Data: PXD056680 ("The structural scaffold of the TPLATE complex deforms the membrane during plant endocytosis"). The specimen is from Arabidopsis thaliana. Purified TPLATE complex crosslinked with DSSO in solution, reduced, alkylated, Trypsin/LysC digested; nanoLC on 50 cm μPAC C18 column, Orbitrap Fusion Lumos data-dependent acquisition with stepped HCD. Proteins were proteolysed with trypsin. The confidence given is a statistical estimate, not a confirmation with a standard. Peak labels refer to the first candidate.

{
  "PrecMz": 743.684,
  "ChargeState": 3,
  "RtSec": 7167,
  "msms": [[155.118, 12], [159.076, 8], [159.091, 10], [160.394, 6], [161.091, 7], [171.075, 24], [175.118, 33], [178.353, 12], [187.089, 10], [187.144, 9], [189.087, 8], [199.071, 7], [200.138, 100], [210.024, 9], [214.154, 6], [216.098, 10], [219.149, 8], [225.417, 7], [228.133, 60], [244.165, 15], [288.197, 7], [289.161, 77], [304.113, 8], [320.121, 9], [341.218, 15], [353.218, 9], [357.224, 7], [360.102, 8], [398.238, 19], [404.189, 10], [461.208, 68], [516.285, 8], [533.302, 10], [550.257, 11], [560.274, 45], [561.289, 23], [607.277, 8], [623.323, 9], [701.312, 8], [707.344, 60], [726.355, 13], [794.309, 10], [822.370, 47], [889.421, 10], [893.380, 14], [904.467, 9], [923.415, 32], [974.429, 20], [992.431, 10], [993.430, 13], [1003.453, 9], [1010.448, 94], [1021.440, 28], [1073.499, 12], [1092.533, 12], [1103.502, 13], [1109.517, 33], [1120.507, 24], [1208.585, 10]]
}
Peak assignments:
| m/z | ion |
|---|---|
| 175.118 | y1 |
| 289.161 | y2 |
| 404.189 | y3 |
| 461.208 | y4 |
| 560.274 | y5 |
| 707.344 | y6 |
| 822.370 | y7 |
| 923.415 | y8 |
| 1010.448 | y9 |
| 1109.517 | y10 |
| 1208.585 | y11 |
| 228.133 | b2 |
| 341.218 | b3 |
| 398.238 | b4 |
| 1021.440 | b9 |
| 1120.507 | b10 |
| 992.431 | y9-18 |
| 993.430 | y9-17 |
| 200.138 | a2 |
| 161.091 | ST-28 internal |
| 171.075 | ST-18 internal |
| 189.087 | ST internal |
| 304.113 | STD internal |
| 360.102 | EDD internal |
Best match: (cam)-GILGYTEDDVVSTDFVGDNR
Reliability: 70%
Alternative assignments: none of these (30%)
Measured neutral mass: 2228.030 Da